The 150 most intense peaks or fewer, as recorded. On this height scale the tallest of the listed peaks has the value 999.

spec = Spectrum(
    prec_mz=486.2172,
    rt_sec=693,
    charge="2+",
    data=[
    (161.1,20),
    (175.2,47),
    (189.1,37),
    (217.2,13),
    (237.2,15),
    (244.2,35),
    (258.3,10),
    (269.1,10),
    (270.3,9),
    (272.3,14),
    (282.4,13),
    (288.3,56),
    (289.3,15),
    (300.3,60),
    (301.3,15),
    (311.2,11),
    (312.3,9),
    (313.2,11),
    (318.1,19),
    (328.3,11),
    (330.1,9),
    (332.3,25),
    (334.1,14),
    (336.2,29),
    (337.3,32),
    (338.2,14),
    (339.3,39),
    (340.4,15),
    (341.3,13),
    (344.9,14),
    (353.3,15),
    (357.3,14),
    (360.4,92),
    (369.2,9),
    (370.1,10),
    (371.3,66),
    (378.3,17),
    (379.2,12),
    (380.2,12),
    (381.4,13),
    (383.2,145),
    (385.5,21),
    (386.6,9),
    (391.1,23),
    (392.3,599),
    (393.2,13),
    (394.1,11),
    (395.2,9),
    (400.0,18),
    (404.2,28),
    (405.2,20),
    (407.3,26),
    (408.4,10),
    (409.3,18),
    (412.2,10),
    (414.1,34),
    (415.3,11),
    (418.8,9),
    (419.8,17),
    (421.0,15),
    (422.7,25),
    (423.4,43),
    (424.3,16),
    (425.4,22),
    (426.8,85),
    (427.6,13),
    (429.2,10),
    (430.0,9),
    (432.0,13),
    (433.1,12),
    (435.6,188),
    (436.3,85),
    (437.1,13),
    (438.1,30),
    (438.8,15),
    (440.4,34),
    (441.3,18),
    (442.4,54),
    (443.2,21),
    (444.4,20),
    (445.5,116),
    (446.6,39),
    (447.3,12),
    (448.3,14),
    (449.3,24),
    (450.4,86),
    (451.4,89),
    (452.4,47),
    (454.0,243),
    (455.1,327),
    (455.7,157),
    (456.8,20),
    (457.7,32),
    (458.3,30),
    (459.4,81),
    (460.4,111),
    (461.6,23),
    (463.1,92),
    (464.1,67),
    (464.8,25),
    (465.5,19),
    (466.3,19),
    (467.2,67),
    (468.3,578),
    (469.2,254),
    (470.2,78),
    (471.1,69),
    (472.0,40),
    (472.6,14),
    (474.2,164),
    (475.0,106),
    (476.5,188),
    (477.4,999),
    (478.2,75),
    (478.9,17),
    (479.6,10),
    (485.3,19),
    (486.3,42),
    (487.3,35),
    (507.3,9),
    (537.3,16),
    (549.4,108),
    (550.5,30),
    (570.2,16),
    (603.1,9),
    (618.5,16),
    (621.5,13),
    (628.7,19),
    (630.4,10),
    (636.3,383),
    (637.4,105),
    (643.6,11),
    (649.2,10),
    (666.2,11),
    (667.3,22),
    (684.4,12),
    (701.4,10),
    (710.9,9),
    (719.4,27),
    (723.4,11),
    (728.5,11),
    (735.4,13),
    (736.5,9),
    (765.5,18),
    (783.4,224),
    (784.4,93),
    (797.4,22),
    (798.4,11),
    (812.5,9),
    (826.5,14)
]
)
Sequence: TSM[Oxidation]SNM[Oxidation]LR (99%)
Mods: oxidation on M3 and oxidation on M6 | Calculated monoisotopic mass: 970.4212 Da | Error: -1.4 ppm | Intensity explained: 33% | Cleavages seen: 5 of 7 | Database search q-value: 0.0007 | Neutral mass: 970.420 Da
Ions assigned:
161.1  a2
175.2  y1
189.1  b2
288.3  y2
336.2  b3
392.3  y6 2+
477.4  p-H2O 2+
549.4  y4
550.5  y4 isotope
636.3  y5
637.4  y5 isotope
667.3  b6-NH3
783.4  y6
784.4  y6 isotope
797.4  b7
798.4  b7 isotope

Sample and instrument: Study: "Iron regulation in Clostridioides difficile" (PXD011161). This one is from Clostridioides difficile 050-P50-2011. The sample: material: cells (cytoplasmic proteome); genotype: wild type; treatment: high iron; dose: 15 µM iron; time: exponential growth phase; medium: Clostridium difficile minimal medium (CDMM). The protein sample was treated with trypsin for digestion. Spectra were acquired by CID fragmentation; the instrument was LTQ Orbitrap Elite. Low-resolution MS/MS; allow 0.5 m/z on fragment masses.